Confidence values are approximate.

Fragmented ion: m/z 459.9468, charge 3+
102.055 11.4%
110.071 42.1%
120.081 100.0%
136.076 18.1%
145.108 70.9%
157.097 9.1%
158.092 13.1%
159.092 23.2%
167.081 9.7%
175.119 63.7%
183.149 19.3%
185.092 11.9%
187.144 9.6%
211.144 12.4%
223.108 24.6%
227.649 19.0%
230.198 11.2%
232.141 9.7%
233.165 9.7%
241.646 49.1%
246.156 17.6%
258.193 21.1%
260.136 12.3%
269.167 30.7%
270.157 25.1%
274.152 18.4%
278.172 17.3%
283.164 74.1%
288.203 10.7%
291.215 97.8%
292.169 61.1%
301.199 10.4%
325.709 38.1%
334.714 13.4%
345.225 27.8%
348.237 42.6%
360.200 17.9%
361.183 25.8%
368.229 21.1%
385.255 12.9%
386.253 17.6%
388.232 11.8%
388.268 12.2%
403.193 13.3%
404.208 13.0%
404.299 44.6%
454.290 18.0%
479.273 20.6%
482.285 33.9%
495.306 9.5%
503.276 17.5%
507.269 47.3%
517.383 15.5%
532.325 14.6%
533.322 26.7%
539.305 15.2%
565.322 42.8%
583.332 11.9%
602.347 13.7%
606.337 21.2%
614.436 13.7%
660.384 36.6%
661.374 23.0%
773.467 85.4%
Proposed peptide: [+144.1021]-GTGFVASPLLK[+144.1021]
Reliability: 0.99
Chemical formula: C59[13C]6H108N14[15N]2O16
Calculated mass: 1376.8271 Da
Matched intensity: 26%
From protein: Arylsulfatase B (Arsb, P50429)
Location: 329-339
Order taken from the database: G1-G3, A6-S7
Annotation: 120.081 F immonium, 145.108 tag ion, 291.215 y1, 360.200 b3, 404.299 y2, 479.273 a4, 507.269 b4, 517.383 y3, 606.337 b5, 614.436 y4

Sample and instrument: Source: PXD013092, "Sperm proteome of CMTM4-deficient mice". Sample organism: Mus musculus. Sample details: material: sperm; itraq mix: Cmtm4 knockout and wild type. Digestion of the proteins employed trypsin. Spectra from Q Exactive.